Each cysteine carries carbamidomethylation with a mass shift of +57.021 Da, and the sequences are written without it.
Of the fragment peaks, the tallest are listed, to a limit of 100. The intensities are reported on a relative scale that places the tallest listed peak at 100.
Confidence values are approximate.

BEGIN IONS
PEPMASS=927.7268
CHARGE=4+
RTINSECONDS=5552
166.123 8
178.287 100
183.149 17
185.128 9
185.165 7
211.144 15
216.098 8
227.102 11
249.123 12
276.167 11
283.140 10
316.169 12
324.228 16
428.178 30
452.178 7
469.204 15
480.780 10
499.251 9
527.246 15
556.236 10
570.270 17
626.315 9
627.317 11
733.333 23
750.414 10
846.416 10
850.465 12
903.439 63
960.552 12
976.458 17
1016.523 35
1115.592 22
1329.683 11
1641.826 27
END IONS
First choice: ALMMSTNNILSPANGEPIIVPSQDVVLGLYYMTR
Confidence in the match: probable
Alternative assignments: none
Formula: C164H267N41O50S3; Calculated monoisotopic mass: 3706.8773 Da; Error: +0.2 ppm; Bond coverage: 12 of 33; Source protein: DNA-directed RNA polymerase subunit beta' (rpoC, P0A8T8); Protein's organism: Escherichia coli; Residues the ladder does not order: A1-L2, M4-I9, L10-V20, P21-Q23, D24-V25, Y31-M32, T33-R34
Ion assignments:
903.439: y7
1016.523: y8
428.178: internal-PSQD
1641.826: y14
733.333: y5
1115.592: y9
976.458: b9
183.149: internal-PI-28
570.270: y4
324.228: internal-PII
211.144: internal-PI
469.204: internal-PANGE
527.246: internal-PSQDV
316.169: b3
1329.683: y11
276.167: y2
227.102: internal-EP
846.416: y6
283.140: internal-PAN
185.128: b2
626.315: internal-PSQDVV
216.098: internal-TN

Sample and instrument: Species: Escherichia coli. Protease used: trypsin. Instrument for these spectra: Orbitrap Fusion Lumos.